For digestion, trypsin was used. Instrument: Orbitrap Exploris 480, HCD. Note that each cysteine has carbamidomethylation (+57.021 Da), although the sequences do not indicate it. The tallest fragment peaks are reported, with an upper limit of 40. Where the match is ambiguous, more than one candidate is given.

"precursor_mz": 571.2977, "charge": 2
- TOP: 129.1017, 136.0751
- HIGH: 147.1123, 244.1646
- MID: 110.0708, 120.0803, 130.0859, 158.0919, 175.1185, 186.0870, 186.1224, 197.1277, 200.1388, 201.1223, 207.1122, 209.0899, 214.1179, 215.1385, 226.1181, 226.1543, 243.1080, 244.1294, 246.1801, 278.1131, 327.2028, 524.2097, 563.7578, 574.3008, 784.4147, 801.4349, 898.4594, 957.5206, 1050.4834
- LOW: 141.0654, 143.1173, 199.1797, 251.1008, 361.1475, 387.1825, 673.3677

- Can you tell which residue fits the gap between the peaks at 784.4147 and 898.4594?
  It works out to 114.0447, which fits asparagine (N) (residue mass 114.0429).

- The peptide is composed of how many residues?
  The peptide is 9 residues long.

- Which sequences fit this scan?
  DKNYTYIPK [0.98]

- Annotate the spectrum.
  y1-H2O = 129.10; imm(Y) = 136.08; y2 = 244.16; y1 = 147.11; y1-NH3 = 130.09; b2-H2O = 226.12; y2-H2O = 226.15; y7 = 898.46; b2 = 244.13; y6 = 784.41; NY internal = 278.11

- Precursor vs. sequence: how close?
  The theoretical value, m/z 571.2980, yields a relative error of -0.6 ppm.

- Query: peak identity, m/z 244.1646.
  The peak at m/z 244.1646 is the ion y2, which here means the last 2 residues (PK), charge 1+.